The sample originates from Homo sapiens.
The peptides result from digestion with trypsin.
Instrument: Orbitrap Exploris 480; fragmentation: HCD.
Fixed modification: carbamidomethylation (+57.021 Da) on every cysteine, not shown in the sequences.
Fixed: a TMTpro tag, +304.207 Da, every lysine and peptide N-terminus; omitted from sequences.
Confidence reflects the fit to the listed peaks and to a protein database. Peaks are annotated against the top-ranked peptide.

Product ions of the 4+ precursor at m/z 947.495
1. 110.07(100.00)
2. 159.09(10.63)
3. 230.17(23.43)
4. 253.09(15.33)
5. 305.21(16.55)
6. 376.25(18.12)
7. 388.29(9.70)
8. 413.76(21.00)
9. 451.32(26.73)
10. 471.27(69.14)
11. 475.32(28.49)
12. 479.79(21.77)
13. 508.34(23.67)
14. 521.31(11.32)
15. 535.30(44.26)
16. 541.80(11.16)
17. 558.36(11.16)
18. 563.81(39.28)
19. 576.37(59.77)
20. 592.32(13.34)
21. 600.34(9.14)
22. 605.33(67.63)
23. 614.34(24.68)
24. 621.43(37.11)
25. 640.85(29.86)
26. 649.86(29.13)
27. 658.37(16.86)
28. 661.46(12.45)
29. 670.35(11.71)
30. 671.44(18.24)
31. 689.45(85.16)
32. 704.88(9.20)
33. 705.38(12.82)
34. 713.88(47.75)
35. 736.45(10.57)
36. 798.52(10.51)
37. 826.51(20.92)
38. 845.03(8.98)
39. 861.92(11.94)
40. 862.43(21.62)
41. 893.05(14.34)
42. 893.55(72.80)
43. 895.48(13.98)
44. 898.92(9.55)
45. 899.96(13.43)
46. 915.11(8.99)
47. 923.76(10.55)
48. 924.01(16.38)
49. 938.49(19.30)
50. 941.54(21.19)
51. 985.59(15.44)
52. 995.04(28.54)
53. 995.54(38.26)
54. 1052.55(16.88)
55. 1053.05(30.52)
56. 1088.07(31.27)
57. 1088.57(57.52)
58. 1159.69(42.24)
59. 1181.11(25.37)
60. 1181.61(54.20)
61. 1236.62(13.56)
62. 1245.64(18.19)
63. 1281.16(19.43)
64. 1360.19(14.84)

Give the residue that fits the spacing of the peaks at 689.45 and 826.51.
The spacing of 137.06 matches histidine (H), whose residue mass is 137.06.

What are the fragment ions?
451.32 -> y1 | 508.34 -> y2 | 621.43 -> y3 | 736.45 -> y4 | 938.49 -> y13^2 | 995.04 -> y14^2 | 1052.55 -> y15^2 | 1088.07 -> y16^2 | 376.25 -> b1 | 475.32 -> b2 | 576.37 -> b3 | 689.45 -> b4 | 826.51 -> b5 | 413.76 -> b5^2 | 941.54 -> b6 | 471.27 -> b6^2 | 535.30 -> b7^2 | 563.81 -> b8^2 | 614.34 -> b9^2 | 649.86 -> b10^2 | 713.88 -> b11^2 | 899.96 -> b14^2 | 1236.62 -> y18-NH3^2 | 558.36 -> b3-H2O | 671.44 -> b4-H2O | 605.33 -> b9-H2O^2 | 640.85 -> b10-H2O^2 | 704.88 -> b11-H2O^2 | 705.38 -> b11-NH3^2 | 661.46 -> a4 | 798.52 -> a5 | 253.09 -> int(HD) | 110.07 -> imm H | 159.09 -> imm W | 305.21 -> cleaved tag | 995.54 -> y14^2 13C | 1053.05 -> y15^2 13C | 1088.57 -> y16^2 13C

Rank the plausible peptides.
AVTLHDQGTAQWADLSSQFYLREEDIGK 99%

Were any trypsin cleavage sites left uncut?
The count is 1, after R22.

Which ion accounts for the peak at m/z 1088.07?
You are looking at y16^2 at m/z 1088.07, which corresponds to the last 16 residues (ADLSSQFYLREEDIGK), charge 2+.